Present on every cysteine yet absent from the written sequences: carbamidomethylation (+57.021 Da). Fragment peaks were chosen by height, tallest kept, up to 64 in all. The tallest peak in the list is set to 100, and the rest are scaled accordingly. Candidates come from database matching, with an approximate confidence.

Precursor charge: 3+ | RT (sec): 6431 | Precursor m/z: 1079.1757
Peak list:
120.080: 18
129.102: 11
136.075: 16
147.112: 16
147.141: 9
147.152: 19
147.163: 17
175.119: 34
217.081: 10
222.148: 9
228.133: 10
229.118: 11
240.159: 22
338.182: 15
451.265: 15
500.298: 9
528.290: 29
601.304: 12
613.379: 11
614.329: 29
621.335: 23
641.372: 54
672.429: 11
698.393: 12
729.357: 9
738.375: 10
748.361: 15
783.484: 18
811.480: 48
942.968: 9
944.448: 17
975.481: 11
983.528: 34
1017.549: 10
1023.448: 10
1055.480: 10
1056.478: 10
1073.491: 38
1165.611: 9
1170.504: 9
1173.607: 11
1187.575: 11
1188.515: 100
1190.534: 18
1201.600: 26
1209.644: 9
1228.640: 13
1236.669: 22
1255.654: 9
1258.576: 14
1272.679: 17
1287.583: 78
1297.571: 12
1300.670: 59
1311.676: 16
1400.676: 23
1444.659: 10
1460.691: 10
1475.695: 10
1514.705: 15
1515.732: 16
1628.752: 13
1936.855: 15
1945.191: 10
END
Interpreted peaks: {"y(1) +R": 175.119, "y(2) +Y": 338.182, "y(3) +L": 451.265, "y(4) +Y": 614.329, "y(5) +D": 729.357, "y(7) +NT": 944.448, "y(8) +E": 1073.491, "y(9) +D": 1188.515, "y(10) +V": 1287.583, "y(11) +L": 1400.676, "y(12) +N": 1514.705, "y(13) +N": 1628.752, "b(5)": 528.290, "b(6) +L": 641.372, "b(7) +G": 698.393, "b(8) +L": 811.480, "b(10) +GD": 983.528, "b(12) +M(+15.99)A": 1201.600, "b(12)²⁺": 601.304, "b(13) +V": 1300.670, "b(14) +C": 1460.691, "y(8)-H2O": 1055.480, "y(9)-H2O": 1170.504, "b(13)-CH4SO": 1236.669, "a(5)": 500.298, "a(6)": 613.379, "a(8)": 783.484, "a(12)": 1173.607, "a(13)": 1272.679, "internal TD": 217.081, "internal NL": 228.133, "imm(F)": 120.080, "imm(Y)": 136.075, "y(8)-H2O 13C": 1056.478}
Shortlist:
1) RSNAVLGLGDM(+15.99)AVCFNNLVDENTDYLYR, near certain, 99%
Mods: oxidation on M11
Chemical formula: C138H215N39O47S2
Calculated mass: 3234.5074 Da
Precursor mass error: -0.7 ppm
Share of listed intensity explained: 68%
Bonds covered: 20 of 27
Source protein: Condensin complex subunit 1 (YCS4, Q06156)
Position in protein: 994-1021
Species: Saccharomyces cerevisiae
Peptide ends: one end was not made by the enzyme
Order taken from the database: R1-V5, G9-D10, M11-A12, N22-T23

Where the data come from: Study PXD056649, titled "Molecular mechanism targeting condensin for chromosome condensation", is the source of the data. Taxonomy: Saccharomyces cerevisiae. Purified proteins crosslinked with BS3 (or EDC/NHS), resolved by SDS-PAGE, bands reduced, alkylated, digested with GluC plus trypsin or trypsin only; EASY-Spray 50 cm C18 nanoLC, Orbitrap Fusion Lumos, high/high MS and MS2 in Orbitrap. Conditions of this sample: material: recombinant full-length Sgo1 with condensin holo-complex; treatment: BS3 crosslinking; extract: gel band, GluC then trypsin digest. The digesting enzyme was trypsin. Spectra were acquired on Orbitrap Fusion Lumos.